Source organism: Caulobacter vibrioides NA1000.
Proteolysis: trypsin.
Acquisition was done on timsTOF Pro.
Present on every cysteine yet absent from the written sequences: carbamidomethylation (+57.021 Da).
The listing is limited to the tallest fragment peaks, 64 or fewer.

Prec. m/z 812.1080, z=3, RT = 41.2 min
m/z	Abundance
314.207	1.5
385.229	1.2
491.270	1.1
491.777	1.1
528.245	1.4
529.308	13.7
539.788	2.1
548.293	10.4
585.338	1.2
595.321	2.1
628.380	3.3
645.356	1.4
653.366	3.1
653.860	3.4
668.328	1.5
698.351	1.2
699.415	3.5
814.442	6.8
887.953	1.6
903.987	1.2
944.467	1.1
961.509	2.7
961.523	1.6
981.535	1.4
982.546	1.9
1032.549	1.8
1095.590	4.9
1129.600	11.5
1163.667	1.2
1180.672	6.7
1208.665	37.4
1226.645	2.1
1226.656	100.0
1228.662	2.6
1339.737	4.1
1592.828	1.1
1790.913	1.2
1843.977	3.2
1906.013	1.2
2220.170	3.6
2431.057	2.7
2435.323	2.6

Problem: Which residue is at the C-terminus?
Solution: R (arginine).

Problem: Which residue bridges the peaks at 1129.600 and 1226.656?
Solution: The gap comes to 97.056. The residue that fits is proline (P), residue mass 97.053.

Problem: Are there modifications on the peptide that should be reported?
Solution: No modifications to list.

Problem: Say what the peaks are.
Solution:
m/z 529.308: y5
m/z 628.380: y6 +V
m/z 699.415: y7 +A
m/z 814.442: y8 +D
m/z 961.509: y9 +F
m/z 1032.549: y10 +A
m/z 1129.600: y11 +P
m/z 1226.656: y12 +P
m/z 1339.737: y13 +L
m/z 2220.170: y21
m/z 314.207: b3 +TLV
m/z 585.338: b5 +DR
m/z 981.535: b9
m/z 491.270: b9²⁺
m/z 1095.590: b10 +N
m/z 548.293: b10²⁺
m/z 1208.665: b11 +L
m/z 653.366: b12²⁺ +P
m/z 1906.013: b18
m/z 539.788: b10-NH3²⁺
m/z 1180.672: a11
m/z 528.245: int. PPAFD

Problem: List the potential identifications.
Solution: TLVDRPLADNLPPAFDAVPTGVR 99%

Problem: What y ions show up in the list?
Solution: y5, y6, y7, y8, y9, y10, y11, y12, y13 and y21.